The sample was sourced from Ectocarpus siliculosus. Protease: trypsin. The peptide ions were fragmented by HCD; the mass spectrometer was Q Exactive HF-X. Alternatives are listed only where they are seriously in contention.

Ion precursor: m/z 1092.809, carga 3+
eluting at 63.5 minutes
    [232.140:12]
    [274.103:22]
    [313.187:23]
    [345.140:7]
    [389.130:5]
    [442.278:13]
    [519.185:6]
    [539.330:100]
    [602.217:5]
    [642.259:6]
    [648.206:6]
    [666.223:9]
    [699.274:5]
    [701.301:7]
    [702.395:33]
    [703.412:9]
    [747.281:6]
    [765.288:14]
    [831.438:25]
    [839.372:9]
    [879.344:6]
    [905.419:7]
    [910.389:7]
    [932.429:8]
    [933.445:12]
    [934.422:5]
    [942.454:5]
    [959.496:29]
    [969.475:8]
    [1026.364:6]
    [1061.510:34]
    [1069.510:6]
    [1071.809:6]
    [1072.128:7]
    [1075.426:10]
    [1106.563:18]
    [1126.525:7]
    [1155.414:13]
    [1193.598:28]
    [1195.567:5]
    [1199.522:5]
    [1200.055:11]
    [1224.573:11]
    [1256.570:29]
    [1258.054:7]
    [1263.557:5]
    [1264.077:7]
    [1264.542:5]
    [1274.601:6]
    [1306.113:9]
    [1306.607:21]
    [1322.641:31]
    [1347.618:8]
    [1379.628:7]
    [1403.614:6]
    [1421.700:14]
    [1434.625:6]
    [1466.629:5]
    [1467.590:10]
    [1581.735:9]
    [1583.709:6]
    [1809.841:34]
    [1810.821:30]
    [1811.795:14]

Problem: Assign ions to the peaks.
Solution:
m/z 539.330: y_5
m/z 1061.510: y_18++
m/z 1809.841: y_15
m/z 702.395: y_6
m/z 1322.641: y_11
m/z 1256.570: y_21++
m/z 959.496: y_8
m/z 1193.598: y_10
m/z 831.438: y_7
m/z 313.187: internal PSK
m/z 1306.607: y_22++ isotope
m/z 1106.563: y_9
m/z 765.288: b_7
m/z 1421.700: y_12
m/z 1155.414: b_10
m/z 442.278: y_4
m/z 232.140: y_2
m/z 1224.573: y_21-CH4SO++
m/z 1467.590: b_13
m/z 666.223: b_6
m/z 1306.113: y_22++
m/z 1581.735: y_13
m/z 1347.618: y_23-CH4SO++
m/z 969.475: y_16++
m/z 1379.628: y_23++
m/z 905.419: y_15++
m/z 747.281: b_7-H2O
m/z 519.185: b_5
m/z 879.344: b_8
m/z 648.206: b_6-H2O
m/z 1026.364: b_9
m/z 389.130: internal PMC[Carbamidomethyl]

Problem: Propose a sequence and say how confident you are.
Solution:
1) TGD[Methyl]AC[Carbamidomethyl]M[Oxidation]VNM[Oxidation]EPSKPMC[Carbamidomethyl]VESFQEYPPLGR (confident, 99%)

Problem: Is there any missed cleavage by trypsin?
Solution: It has none.